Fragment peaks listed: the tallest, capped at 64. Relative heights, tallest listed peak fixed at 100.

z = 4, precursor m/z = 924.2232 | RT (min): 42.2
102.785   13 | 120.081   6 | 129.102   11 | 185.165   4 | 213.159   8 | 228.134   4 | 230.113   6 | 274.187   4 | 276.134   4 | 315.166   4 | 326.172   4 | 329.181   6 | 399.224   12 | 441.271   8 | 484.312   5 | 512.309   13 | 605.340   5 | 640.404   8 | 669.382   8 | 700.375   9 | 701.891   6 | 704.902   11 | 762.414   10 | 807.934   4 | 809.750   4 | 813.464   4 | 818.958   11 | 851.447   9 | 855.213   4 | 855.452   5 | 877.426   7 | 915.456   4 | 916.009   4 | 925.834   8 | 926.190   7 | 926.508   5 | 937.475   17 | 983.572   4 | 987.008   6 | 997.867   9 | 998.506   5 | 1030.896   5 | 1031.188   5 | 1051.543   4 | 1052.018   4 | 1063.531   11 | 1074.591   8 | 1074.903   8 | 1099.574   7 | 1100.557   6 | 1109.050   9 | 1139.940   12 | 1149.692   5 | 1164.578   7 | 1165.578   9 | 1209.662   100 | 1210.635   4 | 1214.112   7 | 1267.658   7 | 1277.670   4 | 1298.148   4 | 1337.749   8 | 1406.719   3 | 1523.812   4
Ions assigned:
m/z 120.081: Imm-F
m/z 228.134: b2
m/z 274.187: y2
m/z 326.172: int(PID)
m/z 399.224: y7-NH3 2+
m/z 701.891: y12 2+
m/z 807.934: y14 2+
m/z 809.750: y22 3+
m/z 851.447: y15 2+
m/z 937.475: y17 2+
m/z 987.008: y18 2+
m/z 1051.543: y19 2+
m/z 1099.574: b10
m/z 1109.050: y20 2+
m/z 1165.578: y21 2+
m/z 1214.112: y22 2+
m/z 1267.658: b12
m/z 1298.148: y24 2+
Likeliest peptide: VQVAGVHNFFPAPIDEVGDSPDSRPFTADLLQVR
Confidence in the match: 90%
Other possibilities: none
Modified residues: none
Chemical formula: C166H253N45O51
Theoretical neutral mass: 3692.8587 Da
Intensity explained: 24%
Cleavages seen: 12 of 33
Source protein: Xylose isomerase domain protein TIM barrel (Amuc_0254, B2UME8)
Protein's organism: Akkermansia muciniphila
Neutral mass: 3692.864 Da
Likely interfering peptide: VLIDAKPEGLLPEWLR (2+, m/z 925.03): b2 213.159, b4 441.271, b5 512.309, b6 640.404, y5 700.375, y6 813.464, y8 983.572, b11 1149.692, y10 1209.662

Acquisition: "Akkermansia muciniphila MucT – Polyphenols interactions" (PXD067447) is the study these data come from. The material is from Akkermansia muciniphila ATCC BAA-835. Recorded for this sample: strain: MucT (ATCC BAA-835); material: cells; medium: basal medium; treatment: vehicle control; time: 12 h. Proteolysis: trypsin. Tandem mass spectra were obtained on Orbitrap Exploris 480 by means of HCD fragmentation.